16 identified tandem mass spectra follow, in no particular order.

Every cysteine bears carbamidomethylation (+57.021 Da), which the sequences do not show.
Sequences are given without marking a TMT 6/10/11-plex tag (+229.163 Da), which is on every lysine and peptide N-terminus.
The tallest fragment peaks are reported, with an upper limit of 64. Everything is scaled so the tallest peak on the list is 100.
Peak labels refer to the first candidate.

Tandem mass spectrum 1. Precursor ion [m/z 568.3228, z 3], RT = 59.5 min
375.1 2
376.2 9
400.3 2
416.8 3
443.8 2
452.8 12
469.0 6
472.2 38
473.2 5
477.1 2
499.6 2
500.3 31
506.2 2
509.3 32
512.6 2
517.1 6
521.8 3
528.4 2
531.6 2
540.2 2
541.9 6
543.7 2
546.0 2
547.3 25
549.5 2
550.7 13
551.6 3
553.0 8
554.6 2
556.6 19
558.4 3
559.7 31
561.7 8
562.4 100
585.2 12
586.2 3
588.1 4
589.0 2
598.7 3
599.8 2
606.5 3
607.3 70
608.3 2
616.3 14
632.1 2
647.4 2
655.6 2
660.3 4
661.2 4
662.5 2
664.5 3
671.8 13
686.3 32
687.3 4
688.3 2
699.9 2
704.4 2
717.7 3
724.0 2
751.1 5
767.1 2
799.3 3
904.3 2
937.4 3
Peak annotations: 452.8 = b7++ | 472.2 = y4 | 473.2 = y4 13C | 500.3 = b8-H2O++ | 509.3 = b8++ | 550.7 = b9-H2O++ | 559.7 = b9++ | 562.4 = p-H2O+++ | 585.2 = y5 | 586.2 = y5 13C | 607.3 = b10-H2O++ | 616.3 = b10++ | 686.3 = y6 | 687.3 = y6 13C | 799.3 = y7
Leading candidate: TSQAADTLTIPLSR 99%
Modifications: only the fixed ones
Intensity explained: 67%
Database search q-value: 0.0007
From protein: HECT domain E3 ubiquitin protein ligase 4 (Hectd4, E9Q2E4)
Stretches of unproven order: T1-T7, P11-R14

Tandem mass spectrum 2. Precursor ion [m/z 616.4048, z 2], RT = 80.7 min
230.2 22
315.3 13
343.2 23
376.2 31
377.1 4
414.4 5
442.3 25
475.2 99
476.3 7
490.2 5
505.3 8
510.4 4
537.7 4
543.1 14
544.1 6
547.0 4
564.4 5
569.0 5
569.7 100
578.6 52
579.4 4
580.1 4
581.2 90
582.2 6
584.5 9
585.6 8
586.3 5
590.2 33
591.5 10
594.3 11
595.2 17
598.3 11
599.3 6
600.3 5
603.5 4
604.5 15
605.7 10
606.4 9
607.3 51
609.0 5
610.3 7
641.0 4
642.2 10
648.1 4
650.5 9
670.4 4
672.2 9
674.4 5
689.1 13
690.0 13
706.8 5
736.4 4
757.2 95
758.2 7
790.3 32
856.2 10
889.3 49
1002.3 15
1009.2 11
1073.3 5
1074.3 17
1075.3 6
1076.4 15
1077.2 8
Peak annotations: 343.2 = b1 | 376.2 = y1 | 377.1 = y1 13C | 442.3 = b2 | 475.2 = y2 | 476.3 = y2 13C | 543.1 = b3 | 544.1 = b3 13C | 590.2 = y3 | 607.3 = p-H2O++ | 642.2 = b4 | 672.2 = y4-NH3 | 689.1 = y4 | 757.2 = b5 | 758.2 = b5 13C | 790.3 = y5 | 856.2 = b6 | 889.3 = y6
Leading candidate: IVTVDVK 99%
Modifications: only the fixed ones
Intensity explained: 47%
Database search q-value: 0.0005
From protein: Protein sidekick-2 (Sdk2, Q6V4S5)
Stretches of unproven order: none

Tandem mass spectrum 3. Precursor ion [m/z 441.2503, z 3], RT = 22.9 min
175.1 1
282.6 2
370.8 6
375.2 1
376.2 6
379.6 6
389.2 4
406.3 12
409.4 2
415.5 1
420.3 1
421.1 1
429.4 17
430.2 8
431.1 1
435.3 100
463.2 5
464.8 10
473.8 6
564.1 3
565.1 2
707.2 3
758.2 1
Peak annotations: 282.6 = y3++ | 370.8 = b6-H2O++ | 376.2 = y1 | 379.6 = b6++ | 435.3 = p-H2O+++ | 463.2 = y2 | 464.8 = b8-H2O++ | 473.8 = b8++ | 564.1 = y3 | 758.2 = b6
Leading candidate: DPSASATSK 90%
Modifications: only the fixed ones
Intensity explained: 72%
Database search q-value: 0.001
Stretches of unproven order: D1-A6

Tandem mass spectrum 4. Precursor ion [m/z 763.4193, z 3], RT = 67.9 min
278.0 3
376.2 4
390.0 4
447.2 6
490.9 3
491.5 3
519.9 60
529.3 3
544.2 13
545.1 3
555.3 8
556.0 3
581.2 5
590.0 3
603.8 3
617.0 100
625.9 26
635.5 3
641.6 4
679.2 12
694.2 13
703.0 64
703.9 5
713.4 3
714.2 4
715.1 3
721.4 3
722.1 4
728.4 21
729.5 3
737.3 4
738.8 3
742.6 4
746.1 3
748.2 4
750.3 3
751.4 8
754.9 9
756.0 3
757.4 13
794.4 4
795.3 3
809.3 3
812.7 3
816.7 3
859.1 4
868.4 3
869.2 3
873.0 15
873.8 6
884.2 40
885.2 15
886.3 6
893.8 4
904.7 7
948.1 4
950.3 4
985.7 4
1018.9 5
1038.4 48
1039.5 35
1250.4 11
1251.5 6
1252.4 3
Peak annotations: 390.0 = y4 | 519.9 = y10++ | 529.3 = b3 | 555.3 = y11++ | 617.0 = b10-H2O++ | 625.9 = b10++ | 694.2 = y14-NH3++ or y14-H2O++ | 703.0 = y14++ | 737.3 = b5-H2O | 757.4 = p-H2O+++ | 884.2 = b6 | 885.2 = b6 13C | 1038.4 = y10 | 1039.5 = y10 13C | 1250.4 = b10 | 1251.5 = b10 13C
Leading candidate: VSLPEEPPTAPPQNVIASGR 90%
Modifications: only the fixed ones
Intensity explained: 66%
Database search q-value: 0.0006
From protein: Protein sidekick-2 (Sdk2, Q6V4S5)
Stretches of unproven order: V1-L3, P4-E6, P7-T9, P11-I16, A17-R20

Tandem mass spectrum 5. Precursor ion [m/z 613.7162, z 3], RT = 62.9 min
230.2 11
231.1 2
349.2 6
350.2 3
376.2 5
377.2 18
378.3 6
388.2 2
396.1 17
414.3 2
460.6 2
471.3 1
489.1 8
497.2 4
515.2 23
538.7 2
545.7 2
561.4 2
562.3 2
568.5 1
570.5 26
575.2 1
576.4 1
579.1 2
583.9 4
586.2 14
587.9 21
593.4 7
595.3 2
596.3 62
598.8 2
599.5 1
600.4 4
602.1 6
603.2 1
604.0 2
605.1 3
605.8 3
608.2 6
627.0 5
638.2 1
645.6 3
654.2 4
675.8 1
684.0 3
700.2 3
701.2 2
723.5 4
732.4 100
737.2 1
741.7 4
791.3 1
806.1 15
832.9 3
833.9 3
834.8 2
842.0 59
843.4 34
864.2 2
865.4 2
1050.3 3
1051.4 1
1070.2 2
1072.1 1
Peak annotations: 349.2 = a1 | 376.2 = y1 | 377.2 = b1 | 378.3 = b1 13C | 396.1 = y3++ | 489.1 = y5++ | 570.5 = y6++ | 627.0 = y7++ | 732.4 = b9++ or y9++
Leading candidate: FPLIYGEGKK 99%
Modifications: only the fixed ones
Intensity explained: 35%
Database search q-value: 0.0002
From protein: Protein phosphatase 1H (Ppm1h, Q3UYC0)
Stretches of unproven order: P2-L3, G6-E7, G8-K9

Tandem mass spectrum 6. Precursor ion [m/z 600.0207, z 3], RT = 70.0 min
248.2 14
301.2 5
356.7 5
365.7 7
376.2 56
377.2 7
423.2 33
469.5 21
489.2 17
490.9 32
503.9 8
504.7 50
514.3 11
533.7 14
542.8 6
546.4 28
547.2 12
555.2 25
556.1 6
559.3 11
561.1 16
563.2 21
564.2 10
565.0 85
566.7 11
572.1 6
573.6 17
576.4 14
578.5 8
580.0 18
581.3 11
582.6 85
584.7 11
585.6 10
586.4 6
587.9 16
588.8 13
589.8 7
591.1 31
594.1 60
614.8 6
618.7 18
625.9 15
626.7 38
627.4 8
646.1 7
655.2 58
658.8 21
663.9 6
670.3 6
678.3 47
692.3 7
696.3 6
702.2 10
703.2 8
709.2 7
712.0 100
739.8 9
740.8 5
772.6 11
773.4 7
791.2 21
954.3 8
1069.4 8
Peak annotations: 301.2 = b1 | 376.2 = y1 | 377.2 = y1 13C | 469.5 = b9++ | 489.2 = y2 | 533.7 = b10++ | 542.8 = y9-H2O++ | 546.4 = y3 | 547.2 = y3 13C | 578.5 = y10-H2O++ | 582.6 = b11-H2O++ | 591.1 = b11++ | 594.1 = p-H2O+++ | 626.7 = b12++ | 655.2 = b13++ | 678.3 = b6-H2O | 696.3 = b6 | 712.0 = b14++
Leading candidate: APGVAAAVAEDAGLK 90%
Modifications: only the fixed ones
Intensity explained: 47%
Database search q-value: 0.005
From protein: DCN1-like protein 5 (Dcun1d5, Q9CXV9)
Stretches of unproven order: P2-A6, A7-A9

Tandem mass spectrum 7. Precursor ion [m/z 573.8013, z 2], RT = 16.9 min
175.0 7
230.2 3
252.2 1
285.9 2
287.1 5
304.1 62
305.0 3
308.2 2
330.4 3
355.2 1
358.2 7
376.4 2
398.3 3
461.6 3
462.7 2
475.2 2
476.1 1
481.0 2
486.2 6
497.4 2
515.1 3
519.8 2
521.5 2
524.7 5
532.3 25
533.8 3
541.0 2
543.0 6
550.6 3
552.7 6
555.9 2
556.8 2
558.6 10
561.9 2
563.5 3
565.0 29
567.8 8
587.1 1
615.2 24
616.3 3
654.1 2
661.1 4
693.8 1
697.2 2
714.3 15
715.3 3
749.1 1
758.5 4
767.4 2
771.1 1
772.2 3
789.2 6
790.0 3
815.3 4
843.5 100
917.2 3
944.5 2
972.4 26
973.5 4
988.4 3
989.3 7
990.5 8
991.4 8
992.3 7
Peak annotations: 175.0 = y1 | 287.1 = y2-NH3 | 304.1 = y2 | 358.2 = b1 | 486.2 = b2 | 515.1 = y4-NH3 | 532.3 = y4 | 565.0 = p-H2O++ | 615.2 = b3 | 616.3 = b3 13C | 661.1 = y5 | 714.3 = b4 | 715.3 = b4 13C | 772.2 = y6-NH3 | 789.2 = y6 | 815.3 = a5 | 843.5 = b5 | 972.4 = b6 | 973.5 = b6 13C
Leading candidate: QQEVEER 99%
Modifications: only the fixed ones
Intensity explained: 70%
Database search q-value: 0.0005
Stretches of unproven order: none

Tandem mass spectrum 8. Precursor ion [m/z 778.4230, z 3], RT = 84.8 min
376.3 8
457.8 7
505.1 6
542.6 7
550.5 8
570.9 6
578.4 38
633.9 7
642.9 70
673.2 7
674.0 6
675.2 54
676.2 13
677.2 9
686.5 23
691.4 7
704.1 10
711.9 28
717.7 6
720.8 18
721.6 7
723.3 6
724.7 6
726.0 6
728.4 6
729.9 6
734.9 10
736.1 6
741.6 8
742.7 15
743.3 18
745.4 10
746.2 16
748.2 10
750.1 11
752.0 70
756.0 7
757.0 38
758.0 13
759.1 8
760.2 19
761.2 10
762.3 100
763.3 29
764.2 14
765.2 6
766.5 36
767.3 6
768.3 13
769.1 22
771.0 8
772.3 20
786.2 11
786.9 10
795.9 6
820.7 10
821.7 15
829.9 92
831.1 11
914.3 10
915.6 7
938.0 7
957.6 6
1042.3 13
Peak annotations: 376.3 = y1 | 578.4 = b9++ or y3 | 642.9 = b10++ | 673.2 = b4 | 675.2 = y4 | 676.2 = y4 13C | 686.5 = b11++ | 720.8 = b12-H2O++ | 729.9 = b12++ | 746.2 = y12++ | 762.3 = y5 | 763.3 = y5 13C | 768.3 = b5-H2O | 772.3 = p-H2O+++ | 786.2 = b5 or b13++ | 829.9 = b14++ | 914.3 = b7 | 1042.3 = b8
Leading candidate: QLSDLGAQLESSISPSDK 99%
Modifications: only the fixed ones
Intensity explained: 49%
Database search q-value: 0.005
From protein: Golgin subfamily A member 4 (Golga4, Q91VW5)
Stretches of unproven order: Q1-D4, L5-G6, L9-E10, P15-D17

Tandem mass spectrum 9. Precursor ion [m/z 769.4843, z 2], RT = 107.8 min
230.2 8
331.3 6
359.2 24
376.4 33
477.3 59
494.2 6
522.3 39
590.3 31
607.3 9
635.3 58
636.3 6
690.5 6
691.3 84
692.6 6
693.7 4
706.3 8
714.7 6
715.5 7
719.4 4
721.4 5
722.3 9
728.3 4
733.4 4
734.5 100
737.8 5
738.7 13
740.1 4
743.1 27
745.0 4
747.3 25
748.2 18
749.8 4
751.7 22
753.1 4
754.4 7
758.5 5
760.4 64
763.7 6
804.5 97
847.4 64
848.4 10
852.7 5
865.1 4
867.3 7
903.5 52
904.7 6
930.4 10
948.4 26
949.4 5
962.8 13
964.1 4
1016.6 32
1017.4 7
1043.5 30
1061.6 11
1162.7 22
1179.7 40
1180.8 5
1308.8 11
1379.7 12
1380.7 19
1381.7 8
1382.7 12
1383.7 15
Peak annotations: 331.3 = a1 | 359.2 = b1 | 376.4 = y1 | 477.3 = y2 | 494.2 = a2 | 522.3 = b2 | 590.3 = y3 | 607.3 = a3 | 635.3 = b3 | 636.3 = b3 13C | 691.3 = y4 | 706.3 = a4 | 734.5 = b4 | 760.4 = p-H2O++ | 804.5 = y5 | 847.4 = b5 | 848.4 = b5 13C | 903.5 = y6 | 904.7 = y6 13C | 930.4 = b6-H2O | 948.4 = b6 | 949.4 = b6 13C | 1016.6 = y7 | 1017.4 = y7 13C | 1043.5 = b7-H2O | 1061.6 = b7 | 1162.7 = b8 | 1179.7 = y8 | 1180.8 = y8 13C
Leading candidate: EYLVLTLTK 99%
Modifications: only the fixed ones
Intensity explained: 75%
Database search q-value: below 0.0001
From protein: Phosphatidylinositol 3,4,5-trisphosphate 3-phosphatase and dual-specificity protein phosphatase PTEN (Pten, O08586)
Stretches of unproven order: none

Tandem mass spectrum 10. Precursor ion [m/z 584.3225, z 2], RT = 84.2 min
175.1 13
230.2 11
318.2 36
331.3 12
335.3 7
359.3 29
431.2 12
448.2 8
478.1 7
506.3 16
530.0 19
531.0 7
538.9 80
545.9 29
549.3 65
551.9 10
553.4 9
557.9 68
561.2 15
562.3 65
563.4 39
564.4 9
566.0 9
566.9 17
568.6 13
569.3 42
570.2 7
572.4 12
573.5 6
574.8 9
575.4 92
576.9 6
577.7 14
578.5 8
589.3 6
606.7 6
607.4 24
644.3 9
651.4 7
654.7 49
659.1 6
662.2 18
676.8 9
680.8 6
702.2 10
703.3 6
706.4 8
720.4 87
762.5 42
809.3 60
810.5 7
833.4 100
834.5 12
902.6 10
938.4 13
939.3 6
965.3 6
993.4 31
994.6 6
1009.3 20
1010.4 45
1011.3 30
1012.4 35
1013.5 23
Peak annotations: 175.1 = y1 | 331.3 = a1 | 335.3 = y2 | 359.3 = b1 | 431.2 = y3-NH3 | 448.2 = y3 | 478.1 = a2 | 506.3 = b2 | 561.2 = y4 | 575.4 = p-H2O++ | 589.3 = b3-H2O | 607.4 = b3 | 644.3 = y5-H2O | 662.2 = y5 | 702.2 = b4-H2O | 720.4 = b4 | 809.3 = y6 | 810.5 = y6 13C | 833.4 = b5 | 834.5 = b5 13C | 993.4 = b6
Leading candidate: EFTLLCR 99%
Modifications: only the fixed ones
Intensity explained: 38%
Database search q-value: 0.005
From protein: Importin-13 (Ipo13, Q8K0C1)
Stretches of unproven order: none

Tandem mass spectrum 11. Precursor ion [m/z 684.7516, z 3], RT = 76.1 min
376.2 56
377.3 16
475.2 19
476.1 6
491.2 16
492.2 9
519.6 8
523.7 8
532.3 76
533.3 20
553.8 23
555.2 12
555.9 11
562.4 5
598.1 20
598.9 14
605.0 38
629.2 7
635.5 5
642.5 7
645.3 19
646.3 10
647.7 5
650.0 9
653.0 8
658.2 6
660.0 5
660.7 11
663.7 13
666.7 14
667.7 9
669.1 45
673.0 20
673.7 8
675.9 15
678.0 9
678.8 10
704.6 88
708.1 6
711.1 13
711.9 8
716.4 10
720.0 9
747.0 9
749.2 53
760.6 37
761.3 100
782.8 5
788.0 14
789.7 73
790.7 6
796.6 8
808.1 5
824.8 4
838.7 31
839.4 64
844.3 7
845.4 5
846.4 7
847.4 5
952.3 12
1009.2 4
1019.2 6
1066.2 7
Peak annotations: 376.2 = y1 | 377.3 = y1 13C | 475.2 = y2 | 476.1 = y2 13C | 519.6 = b8++ | 532.3 = y3 | 533.3 = y3 13C | 555.2 = b9++ | 605.0 = b10++ | 645.3 = y4 | 646.3 = y4 13C | 669.1 = b11++ | 678.8 = p-H2O+++ | 704.6 = b12++ | 716.4 = y5 | 761.3 = b13++ | 789.7 = b14++ | 839.4 = b15++
Leading candidate: GVIVHTMAAVQALGVK 99%
Modifications: only the fixed ones
Intensity explained: 56%
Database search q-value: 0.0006
From protein: Fatty acid CoA ligase Acsl3 (Acsl3, Q9CZW4)
Stretches of unproven order: G1-A8

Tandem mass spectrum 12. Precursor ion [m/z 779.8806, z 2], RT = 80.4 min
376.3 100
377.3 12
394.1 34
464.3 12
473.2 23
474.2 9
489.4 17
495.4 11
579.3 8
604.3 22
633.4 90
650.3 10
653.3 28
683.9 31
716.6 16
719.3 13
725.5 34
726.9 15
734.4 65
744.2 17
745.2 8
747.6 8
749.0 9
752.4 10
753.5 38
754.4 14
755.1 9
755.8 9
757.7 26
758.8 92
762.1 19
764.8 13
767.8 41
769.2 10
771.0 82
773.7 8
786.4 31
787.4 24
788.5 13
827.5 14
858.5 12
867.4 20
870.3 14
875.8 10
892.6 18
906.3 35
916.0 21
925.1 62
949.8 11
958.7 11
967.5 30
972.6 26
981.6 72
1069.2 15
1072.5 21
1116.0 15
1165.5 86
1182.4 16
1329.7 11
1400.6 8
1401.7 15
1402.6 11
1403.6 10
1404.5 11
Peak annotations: 473.2 = y4-NH3 | 474.2 = y4-NH3 13C | 653.3 = y5 | 771.0 = p-H2O++ | 906.3 = b5 | 1165.5 = b7-NH3 | 1182.4 = b7
Leading candidate: SCWNEYLTTR 90%
Modifications: only the fixed ones
Intensity explained: 17%
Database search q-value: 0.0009
From protein: Cullin-9 (Cul9, Q80TT8)
Stretches of unproven order: S1-E5, Y6-L7, T8-R10

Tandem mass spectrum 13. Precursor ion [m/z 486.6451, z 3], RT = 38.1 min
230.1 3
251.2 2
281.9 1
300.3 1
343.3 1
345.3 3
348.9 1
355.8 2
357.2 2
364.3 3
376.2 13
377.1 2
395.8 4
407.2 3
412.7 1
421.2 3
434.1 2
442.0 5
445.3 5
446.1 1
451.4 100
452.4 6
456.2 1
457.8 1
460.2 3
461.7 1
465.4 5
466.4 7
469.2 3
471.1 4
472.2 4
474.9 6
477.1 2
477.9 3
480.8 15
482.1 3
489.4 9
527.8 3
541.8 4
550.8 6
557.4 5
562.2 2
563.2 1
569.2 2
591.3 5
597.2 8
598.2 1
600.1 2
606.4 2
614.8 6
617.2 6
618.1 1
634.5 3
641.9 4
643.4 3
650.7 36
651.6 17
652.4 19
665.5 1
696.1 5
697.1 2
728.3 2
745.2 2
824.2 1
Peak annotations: 345.3 = b1 | 357.2 = b4++ | 376.2 = y1 | 377.1 = y1 13C | 480.8 = p-H2O+++ | 489.4 = y2 | 541.8 = b7++ | 557.4 = y7++
Leading candidate: DRLVQQLK 98%
Modifications: only the fixed ones
Intensity explained: 14%
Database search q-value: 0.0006
From protein: ELKS/Rab6-interacting/CAST family member 1 (Erc1, Q99MI1)
Stretches of unproven order: R2-V4

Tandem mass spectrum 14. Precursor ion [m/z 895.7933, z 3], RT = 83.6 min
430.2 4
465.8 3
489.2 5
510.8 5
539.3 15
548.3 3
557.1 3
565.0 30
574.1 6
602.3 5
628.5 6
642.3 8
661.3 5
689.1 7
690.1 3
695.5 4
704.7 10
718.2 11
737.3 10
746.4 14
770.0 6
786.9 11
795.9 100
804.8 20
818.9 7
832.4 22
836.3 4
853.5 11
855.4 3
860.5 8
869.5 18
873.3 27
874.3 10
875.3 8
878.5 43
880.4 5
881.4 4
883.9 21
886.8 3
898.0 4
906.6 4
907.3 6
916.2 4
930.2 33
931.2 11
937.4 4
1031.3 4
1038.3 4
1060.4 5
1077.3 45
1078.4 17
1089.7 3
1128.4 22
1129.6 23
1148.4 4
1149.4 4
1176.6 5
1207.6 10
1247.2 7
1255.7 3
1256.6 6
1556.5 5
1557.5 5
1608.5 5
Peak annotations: 465.8 = y9++ | 489.2 = y4 | 539.3 = y10++ | 574.1 = b4 | 602.3 = y5 | 661.3 = b12++ | 689.1 = y6 | 690.1 = y6 13C | 704.7 = b13++ | 718.2 = b6 | 746.4 = b14-H2O++ | 795.9 = b15-H2O++ | 855.4 = y8-H2O | 869.5 = b16-H2O++ | 873.3 = y8 | 874.3 = y8 13C | 878.5 = b16++ | 916.2 = b8 | 930.2 = y9 | 931.2 = y9 13C | 1060.4 = b10 | 1077.3 = y10 | 1078.4 = y10 13C | 1207.6 = b11
Leading candidate: SSGLGSPTGSFNSTVFGPSSLNSLR 99%
Modifications: only the fixed ones
Intensity explained: 56%
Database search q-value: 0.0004
From protein: Forkhead box protein O3 (Foxo3, Q9WVH4)
Stretches of unproven order: S1-L4, G5-S6, P7-T8, G9-S10, T14-V15, P18-S19, N22-R25

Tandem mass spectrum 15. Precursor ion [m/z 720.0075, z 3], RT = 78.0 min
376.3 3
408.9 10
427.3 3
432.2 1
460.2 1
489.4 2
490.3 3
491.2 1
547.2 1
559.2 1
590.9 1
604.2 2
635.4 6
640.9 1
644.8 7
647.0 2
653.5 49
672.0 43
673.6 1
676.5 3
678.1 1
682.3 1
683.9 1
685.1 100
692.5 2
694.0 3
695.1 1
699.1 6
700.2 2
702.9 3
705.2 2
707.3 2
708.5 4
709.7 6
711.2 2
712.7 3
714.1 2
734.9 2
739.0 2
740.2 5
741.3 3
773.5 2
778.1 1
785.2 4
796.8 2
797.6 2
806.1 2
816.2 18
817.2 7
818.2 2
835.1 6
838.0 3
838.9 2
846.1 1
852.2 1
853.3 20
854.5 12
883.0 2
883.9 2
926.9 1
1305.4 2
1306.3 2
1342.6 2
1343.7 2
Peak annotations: 408.9 = y7++ | 490.3 = y8++ | 653.5 = y11++ | 672.0 = b9++ | 709.7 = y12++ | 711.2 = b10-H2O++ | 714.1 = p-H2O+++ | 740.2 = b4 | 741.3 = b4 13C | 816.2 = y7 | 817.2 = y7 13C | 853.3 = b5 | 854.5 = b5 13C
Leading candidate: FTVYIPDNYPDGDCPR 90%
Modifications: only the fixed ones
Intensity explained: 46%
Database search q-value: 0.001
From protein: AKT-interacting protein (Aktip, Q64362)
Stretches of unproven order: F1-Y4, P6-N8, P10-R16

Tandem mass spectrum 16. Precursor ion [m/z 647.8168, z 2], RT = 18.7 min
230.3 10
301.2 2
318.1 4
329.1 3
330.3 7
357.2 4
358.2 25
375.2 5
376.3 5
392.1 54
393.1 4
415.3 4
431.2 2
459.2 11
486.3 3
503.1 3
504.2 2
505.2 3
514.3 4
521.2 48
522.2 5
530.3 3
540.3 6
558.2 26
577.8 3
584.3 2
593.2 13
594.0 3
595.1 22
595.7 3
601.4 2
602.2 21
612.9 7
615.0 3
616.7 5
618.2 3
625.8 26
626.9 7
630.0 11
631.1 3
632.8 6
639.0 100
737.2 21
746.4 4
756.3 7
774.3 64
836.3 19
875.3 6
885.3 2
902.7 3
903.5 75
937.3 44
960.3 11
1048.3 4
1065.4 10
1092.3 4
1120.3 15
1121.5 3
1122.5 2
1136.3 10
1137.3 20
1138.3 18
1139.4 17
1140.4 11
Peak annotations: 318.1 = y2-NH3 | 330.3 = a1 | 358.2 = b1 | 375.2 = y3-NH3 | 392.1 = y3 | 393.1 = y3 13C | 431.2 = a2 | 459.2 = b2 | 503.1 = y4-H2O | 521.2 = y4 | 522.2 = y4 13C | 530.3 = a3 | 540.3 = b3-H2O | 558.2 = b3 | 639.0 = p-H2O++ | 737.2 = y6 | 746.4 = a5 | 756.3 = b5-H2O | 774.3 = b5 | 836.3 = y7 | 903.5 = b6 | 937.3 = y8 | 960.3 = b7 | 1120.3 = b8 | 1121.5 = b8 13C
Leading candidate: QTVSEEGCR 99%
Modifications: only the fixed ones
Intensity explained: 66%
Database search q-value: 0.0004
From protein: Gremlin-2 (Grem2, O88273)
Stretches of unproven order: S4-E5

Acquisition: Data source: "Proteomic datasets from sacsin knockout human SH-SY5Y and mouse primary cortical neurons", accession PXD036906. Organism(s): Mus musculus. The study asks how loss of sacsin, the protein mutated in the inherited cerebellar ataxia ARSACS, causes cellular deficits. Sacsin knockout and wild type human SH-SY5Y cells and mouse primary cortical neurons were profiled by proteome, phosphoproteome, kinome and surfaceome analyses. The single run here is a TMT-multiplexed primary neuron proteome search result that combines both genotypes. The protease used was trypsin. MS2 fragmentation method: CID. Expect fragment mass errors of up to 0.5 m/z.